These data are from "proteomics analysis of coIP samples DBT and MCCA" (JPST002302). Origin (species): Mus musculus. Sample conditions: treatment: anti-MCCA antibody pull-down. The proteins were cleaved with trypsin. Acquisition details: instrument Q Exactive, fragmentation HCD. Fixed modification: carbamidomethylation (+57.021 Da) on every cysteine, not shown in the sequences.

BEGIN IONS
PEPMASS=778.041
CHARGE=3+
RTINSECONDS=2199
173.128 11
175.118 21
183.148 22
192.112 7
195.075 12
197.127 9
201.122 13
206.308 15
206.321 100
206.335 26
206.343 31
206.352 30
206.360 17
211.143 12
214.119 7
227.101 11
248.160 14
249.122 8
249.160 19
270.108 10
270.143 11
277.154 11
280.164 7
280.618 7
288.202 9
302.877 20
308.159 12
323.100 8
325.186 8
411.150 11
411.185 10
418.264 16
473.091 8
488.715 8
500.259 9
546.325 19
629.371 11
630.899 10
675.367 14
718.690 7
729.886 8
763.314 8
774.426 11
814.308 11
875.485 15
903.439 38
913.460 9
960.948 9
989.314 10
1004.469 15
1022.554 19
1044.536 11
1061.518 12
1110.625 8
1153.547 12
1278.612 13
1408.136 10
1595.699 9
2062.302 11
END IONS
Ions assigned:
248.160	y2 +TK
418.264	y4 +GL
546.325	y6 +GA
675.367	y7 +E
774.426	y8 +V
875.485	y9 +T
1022.554	y10 +F
903.439	y16++
960.948	y17++ +D
1004.469	y18++ +S
325.186	b3 +NPL
201.122	y4-NH3++
195.075	b2-NH3
308.159	b3-NH3
Shortlist: {"NPLSDPLYDCIFTVEGAGLTK with a sodium ion in place of a proton (+21.982 Da) (unlocalised)": 0.90}
Precursor neutral mass: 2331.101 Da